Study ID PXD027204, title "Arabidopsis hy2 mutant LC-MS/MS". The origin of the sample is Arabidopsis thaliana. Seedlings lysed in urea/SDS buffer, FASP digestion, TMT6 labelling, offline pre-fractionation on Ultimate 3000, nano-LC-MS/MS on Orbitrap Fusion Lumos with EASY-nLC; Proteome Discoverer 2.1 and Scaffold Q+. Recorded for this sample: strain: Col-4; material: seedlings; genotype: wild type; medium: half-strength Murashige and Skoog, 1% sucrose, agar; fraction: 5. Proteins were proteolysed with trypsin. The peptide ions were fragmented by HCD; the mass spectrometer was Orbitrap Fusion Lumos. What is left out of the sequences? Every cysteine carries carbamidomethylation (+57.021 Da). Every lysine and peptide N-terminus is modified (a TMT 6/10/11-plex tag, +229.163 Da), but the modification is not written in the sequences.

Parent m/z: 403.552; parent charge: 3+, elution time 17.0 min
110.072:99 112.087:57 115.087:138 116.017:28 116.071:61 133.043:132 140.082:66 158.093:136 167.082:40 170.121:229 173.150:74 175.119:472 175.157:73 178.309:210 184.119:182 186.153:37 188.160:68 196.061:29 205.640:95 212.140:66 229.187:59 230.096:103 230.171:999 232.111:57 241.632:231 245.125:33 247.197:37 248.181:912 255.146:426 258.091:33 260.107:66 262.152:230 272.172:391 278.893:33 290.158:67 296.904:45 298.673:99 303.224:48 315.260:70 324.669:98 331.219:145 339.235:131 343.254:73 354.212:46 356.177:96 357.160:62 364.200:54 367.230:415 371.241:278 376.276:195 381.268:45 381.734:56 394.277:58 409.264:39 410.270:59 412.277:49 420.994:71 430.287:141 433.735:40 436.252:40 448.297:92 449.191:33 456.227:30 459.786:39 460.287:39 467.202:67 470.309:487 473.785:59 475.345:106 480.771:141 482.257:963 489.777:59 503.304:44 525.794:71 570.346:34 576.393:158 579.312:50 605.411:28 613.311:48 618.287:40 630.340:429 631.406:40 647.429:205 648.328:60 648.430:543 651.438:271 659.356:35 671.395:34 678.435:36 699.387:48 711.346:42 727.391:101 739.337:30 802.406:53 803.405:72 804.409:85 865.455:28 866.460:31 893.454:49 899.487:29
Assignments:
y1 +R 175.119
y2 +P 272.172
y3 +V 371.241
y4 +V 470.309
y5 +C 630.340
y6 +P 727.391
y6²⁺ 364.200
b1 +H 367.230
b1²⁺ 184.119
b2 +D 482.257
b2²⁺ 241.632
b3 +P 579.312
b3²⁺ 290.158
b4 +C 739.337
y1-NH3 158.093
y2-NH3 255.146
y3-NH3 354.212
y5-NH3 613.311
a1 339.235
a4 711.346
int(PCV) 357.160
int(PCVV) 456.227
H immonium 110.072
R-NH3 immonium 112.087
C(cam) immonium 133.043
whole tag 230.171
ID: HDPCVVPR (prob. 99%)
Monoisotopic mass: 1207.6335 Da | Matched intensity: 48% | Cleavages seen: 7 of 7 | Measured neutral mass: 1207.634 Da | Order not shown by the fragments: none